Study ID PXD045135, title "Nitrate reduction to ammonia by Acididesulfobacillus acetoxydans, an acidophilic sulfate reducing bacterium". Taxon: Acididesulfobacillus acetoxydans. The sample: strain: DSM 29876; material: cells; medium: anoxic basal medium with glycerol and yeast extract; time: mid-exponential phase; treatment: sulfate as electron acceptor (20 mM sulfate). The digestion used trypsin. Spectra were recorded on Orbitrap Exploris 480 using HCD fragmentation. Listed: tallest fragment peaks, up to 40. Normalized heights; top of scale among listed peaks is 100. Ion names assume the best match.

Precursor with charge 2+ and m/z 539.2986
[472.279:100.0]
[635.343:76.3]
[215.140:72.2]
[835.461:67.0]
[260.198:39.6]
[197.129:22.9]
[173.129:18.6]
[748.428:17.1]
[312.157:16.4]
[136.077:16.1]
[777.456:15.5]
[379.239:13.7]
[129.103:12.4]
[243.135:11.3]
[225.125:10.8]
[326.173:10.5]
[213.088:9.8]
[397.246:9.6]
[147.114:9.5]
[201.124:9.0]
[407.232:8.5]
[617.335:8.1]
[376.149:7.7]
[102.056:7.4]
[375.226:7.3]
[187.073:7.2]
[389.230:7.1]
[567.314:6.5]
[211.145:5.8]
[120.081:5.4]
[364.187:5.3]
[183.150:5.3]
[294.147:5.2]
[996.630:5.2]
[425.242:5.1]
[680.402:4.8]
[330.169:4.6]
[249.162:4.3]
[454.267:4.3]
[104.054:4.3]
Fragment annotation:
- 147.114: y1 +K
- 260.198: y2 +L
- 375.226: y3 +D
- 472.279: y4 +P
- 635.343: y5 +Y
- 748.428: y6 +L
- 835.461: y7 +S
- 243.135: b2 +EL
- 330.169: b3 +S
- 129.103: y1-H2O
- 454.267: y4-H2O
- 617.335: y5-H2O
- 225.125: b2-H2O
- 312.157: b3-H2O
- 425.242: b4-H2O
- 102.056: a1
- 215.140: a2
- 173.129: internal LS-CO
- 201.124: internal LS
- 213.088: internal PD
- 326.173: internal PDL
- 364.187: internal SLY
- 376.149: internal YPD
- 136.077: immonium Y
Possible identities: {"ELSLYPDLK": "99%"}
Formula: C50H80N10O16
Share of listed intensity explained: 81%
Backbone bonds with an ion: 7 of 8
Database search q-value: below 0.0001
Measured neutral mass: 1076.583 Da
Stretches of unproven order: E1-L2